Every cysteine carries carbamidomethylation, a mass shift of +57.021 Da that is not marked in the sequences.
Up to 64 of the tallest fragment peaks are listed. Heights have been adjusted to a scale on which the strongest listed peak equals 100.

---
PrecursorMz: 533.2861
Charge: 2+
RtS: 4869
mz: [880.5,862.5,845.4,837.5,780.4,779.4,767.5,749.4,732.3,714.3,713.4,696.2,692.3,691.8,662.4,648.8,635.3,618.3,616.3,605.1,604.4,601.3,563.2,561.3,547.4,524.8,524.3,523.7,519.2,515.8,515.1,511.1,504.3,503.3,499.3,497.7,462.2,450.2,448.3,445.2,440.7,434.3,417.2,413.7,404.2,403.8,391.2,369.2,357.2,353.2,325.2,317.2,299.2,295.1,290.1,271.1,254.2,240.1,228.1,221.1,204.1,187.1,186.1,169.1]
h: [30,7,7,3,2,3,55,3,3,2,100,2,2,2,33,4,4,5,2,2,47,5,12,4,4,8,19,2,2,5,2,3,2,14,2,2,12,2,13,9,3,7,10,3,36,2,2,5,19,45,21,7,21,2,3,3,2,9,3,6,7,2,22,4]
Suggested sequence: ANLYGVMLGK
Assignment confidence: 99%
Other contenders: none
Chemical formula: C48H80N12O13S; Theoretical neutral mass: 1064.5689 Da; Precursor mass error: -10.5 ppm; Intensity explained: 43%; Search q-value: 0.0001; Organism: Prymnesium parvum
Assigned peaks: 169.1 is b2-NH3, 186.1 is b2, 204.1 is y2, 271.1 is a3, 299.2 is b3, 317.2 is y3, 434.3 is a4, 445.2 is b4-NH3, 448.3 is y4, 462.2 is b4, 519.2 is b5, 524.3 is p-H2O^2, 547.4 is y5, 601.3 is b6-NH3, 604.4 is y6, 618.3 is b6, 732.3 is b7-NH3, 749.4 is b7, 767.5 is y7, 845.4 is b8-NH3, 862.5 is b8, 880.5 is y8

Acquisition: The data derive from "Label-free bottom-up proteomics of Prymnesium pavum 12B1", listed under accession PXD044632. Species sampled: Prymnesium parvum. Recorded for this sample: strain: 12B1; material: lyophilized cell pellet; extract: tryptic peptides (urea/SDS lysate). Protein digestion was performed with trypsin. Instrument and fragmentation method: Orbitrap Fusion, CID. Fragment tolerance: 0.5 m/z.